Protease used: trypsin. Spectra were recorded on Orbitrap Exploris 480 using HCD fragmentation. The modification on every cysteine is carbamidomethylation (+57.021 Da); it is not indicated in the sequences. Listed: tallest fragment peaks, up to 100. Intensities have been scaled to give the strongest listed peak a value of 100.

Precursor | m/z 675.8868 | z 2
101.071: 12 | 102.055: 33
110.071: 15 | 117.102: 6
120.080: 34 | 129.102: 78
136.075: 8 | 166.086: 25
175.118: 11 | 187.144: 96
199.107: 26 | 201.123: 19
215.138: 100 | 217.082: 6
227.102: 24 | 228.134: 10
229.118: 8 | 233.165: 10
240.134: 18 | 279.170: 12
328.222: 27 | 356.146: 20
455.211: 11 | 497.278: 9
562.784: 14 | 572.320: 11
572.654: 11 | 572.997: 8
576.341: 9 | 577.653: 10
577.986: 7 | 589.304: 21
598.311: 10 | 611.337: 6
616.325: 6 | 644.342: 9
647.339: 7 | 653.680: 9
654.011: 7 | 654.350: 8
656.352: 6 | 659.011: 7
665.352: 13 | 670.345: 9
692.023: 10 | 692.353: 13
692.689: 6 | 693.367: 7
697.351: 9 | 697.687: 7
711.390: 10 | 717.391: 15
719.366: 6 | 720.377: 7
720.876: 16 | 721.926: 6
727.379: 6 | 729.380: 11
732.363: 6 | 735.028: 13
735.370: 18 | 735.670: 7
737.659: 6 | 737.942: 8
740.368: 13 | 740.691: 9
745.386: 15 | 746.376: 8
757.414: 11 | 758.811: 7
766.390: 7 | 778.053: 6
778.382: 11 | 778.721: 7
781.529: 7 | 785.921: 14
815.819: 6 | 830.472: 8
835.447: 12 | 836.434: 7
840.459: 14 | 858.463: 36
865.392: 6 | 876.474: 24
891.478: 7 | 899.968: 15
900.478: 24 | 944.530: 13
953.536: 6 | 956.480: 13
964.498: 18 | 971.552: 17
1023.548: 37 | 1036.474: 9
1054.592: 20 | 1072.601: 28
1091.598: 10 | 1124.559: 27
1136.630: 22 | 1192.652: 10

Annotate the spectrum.
ion	m/z
y1 +F	166.086
y2 +I	279.170
y5 +PVT	576.341
y8 +GDK	876.474
y9 +F	1023.548
y10 +L	1136.630
b2 +TL	215.138
b3 +L	328.222
b6 +FGD	647.339
b9 +KPV	971.552
b10 +T	1072.601
y8-H2O	858.463
b9-H2O	953.536
b10-H2O	1054.592
a2	187.144
Imm-F	120.080

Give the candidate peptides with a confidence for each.
TLLFGDKPVTIF
Reliability: 0.99
Lower-ranked matches: none close